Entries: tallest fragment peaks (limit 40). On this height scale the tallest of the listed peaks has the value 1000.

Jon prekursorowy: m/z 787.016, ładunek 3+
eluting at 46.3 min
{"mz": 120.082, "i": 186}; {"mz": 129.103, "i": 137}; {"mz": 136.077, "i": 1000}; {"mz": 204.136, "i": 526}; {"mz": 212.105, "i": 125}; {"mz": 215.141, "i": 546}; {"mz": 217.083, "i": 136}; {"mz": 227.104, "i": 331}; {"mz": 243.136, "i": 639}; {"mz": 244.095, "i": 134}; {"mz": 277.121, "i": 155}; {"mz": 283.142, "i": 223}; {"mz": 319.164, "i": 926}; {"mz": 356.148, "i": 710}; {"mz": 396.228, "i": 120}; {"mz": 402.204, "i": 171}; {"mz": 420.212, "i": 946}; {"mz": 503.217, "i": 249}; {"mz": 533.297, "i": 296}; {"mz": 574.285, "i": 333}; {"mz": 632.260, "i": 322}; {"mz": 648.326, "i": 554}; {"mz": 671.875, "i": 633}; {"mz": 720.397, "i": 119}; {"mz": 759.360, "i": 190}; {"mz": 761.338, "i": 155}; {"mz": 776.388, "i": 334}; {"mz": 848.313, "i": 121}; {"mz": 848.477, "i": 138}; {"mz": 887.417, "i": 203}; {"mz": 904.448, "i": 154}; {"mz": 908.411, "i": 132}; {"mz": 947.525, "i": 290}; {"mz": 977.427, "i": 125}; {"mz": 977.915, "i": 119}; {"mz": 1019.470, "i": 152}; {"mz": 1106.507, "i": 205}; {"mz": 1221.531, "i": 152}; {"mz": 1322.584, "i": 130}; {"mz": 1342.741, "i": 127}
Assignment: ELYPEEFETDSDQQDITN(deam)GK
Confidence: confident
PTMs: deamidation on N18; Elemental formula: C100H147N23O43; Cleavages seen: 15 of 19; Taxon: Homo sapiens
Annotated peaks: 204.14 (y2+ +GK), 319.16 (y3+ +N(deam)), 420.21 (y4+ +T), 533.30 (y5+ +I), 648.33 (y6+ +D), 776.39 (y7+ +Q), 904.45 (y8+ +Q), 1019.47 (y9+ +D), 1106.51 (y10+ +S), 1221.53 (y11+ +D), 1322.58 (y12+ +T), 977.43 (y17++), 243.14 (b2+ +EL), 761.34 (b6+), 908.41 (b7+ +F), 129.10 (y1-H2O+), 402.20 (y4-H2O+), 759.36 (y7-NH3+), 887.42 (y8-NH3+), 215.14 (a2+), 217.08 (internal TD), 227.10 (internal PE), 244.10 (internal DQ), 277.12 (internal EF), 356.15 (internal PEE), 503.22 (internal PEEF), 632.26 (internal PEEFE), 120.08 (immonium F), 136.08 (immonium Y)

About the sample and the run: Source species: Homo sapiens. Enzymatic digestion was performed using trypsin. Fragmentation mode: HCD.